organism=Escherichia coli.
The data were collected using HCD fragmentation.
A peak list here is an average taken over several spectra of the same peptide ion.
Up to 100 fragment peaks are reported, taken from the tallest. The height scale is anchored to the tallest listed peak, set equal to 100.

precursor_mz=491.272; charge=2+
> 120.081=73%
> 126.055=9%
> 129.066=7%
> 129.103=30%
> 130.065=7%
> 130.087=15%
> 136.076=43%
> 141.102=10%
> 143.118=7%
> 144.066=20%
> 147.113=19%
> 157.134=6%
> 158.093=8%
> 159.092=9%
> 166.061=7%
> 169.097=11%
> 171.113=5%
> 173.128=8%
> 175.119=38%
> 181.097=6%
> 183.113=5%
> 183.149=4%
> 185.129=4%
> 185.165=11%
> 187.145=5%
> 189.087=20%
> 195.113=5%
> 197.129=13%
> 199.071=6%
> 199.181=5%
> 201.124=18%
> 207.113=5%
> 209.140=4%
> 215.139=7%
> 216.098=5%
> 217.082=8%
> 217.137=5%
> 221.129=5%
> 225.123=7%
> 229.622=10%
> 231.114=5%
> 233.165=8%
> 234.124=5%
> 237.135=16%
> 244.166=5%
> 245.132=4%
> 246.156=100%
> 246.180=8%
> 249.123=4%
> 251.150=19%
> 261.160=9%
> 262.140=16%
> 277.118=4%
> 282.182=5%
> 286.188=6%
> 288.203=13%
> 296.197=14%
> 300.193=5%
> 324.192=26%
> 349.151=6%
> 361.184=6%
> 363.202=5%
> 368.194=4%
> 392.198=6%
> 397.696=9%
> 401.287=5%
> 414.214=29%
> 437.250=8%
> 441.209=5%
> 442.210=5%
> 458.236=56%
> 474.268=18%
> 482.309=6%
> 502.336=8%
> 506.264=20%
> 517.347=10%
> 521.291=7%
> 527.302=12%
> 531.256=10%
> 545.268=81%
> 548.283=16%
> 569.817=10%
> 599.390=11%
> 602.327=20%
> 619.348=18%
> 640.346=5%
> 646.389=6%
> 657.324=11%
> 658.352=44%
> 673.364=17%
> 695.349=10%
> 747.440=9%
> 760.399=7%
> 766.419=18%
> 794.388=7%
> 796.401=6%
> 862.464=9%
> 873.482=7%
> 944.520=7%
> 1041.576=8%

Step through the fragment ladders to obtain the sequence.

Taking the precursor at m/z 491.272 with its charge of 2+, we get a neutral mass of 980.529 Da.

Beginning at water plus a proton (19.018), read the y ions from the C-terminus:
y1 175.119: +156.101 = R
y2 246.156: +71.037 = A
y3 361.184: +115.028 = D
y4 458.236: +97.052 = P
y5 545.268: +87.032 = S
y6 658.352: +113.084 = L/I
Remainder from the last y ion to MH+: 323.18 = an unresolved gap

b ladder, read from the N-terminal end, beginning with a proton (1.007):
b? 225.123: +224.116 = an unresolved gap
b? 324.192: +99.069 = V

Reading, N- to C-terminus: <gap 224.116>VLSPDAR (unresolved stretches are given as masses). L = Leu or Ile.

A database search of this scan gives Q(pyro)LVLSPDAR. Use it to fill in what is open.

Q(pyro)L accounts for the 224.116 gap (calc. 224.116).
The peptide's calculated mass is 980.529 Da.

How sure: 0.99
Annotated peaks: 158.093 -> y1-NH3, 175.119 -> y1, 197.129 -> a2, 207.113 -> b2-H2O, 225.123 -> b2, 229.622 -> y4^2+, 246.156 -> y2, 282.182 -> int(VLS-H2O), 296.197 -> a3, 300.193 -> int(VLS), 324.192 -> b3, 361.184 -> y3, 441.209 -> y4-NH3, 458.236 -> y4, 545.268 -> y5, 640.346 -> y6-H2O, 658.352 -> y6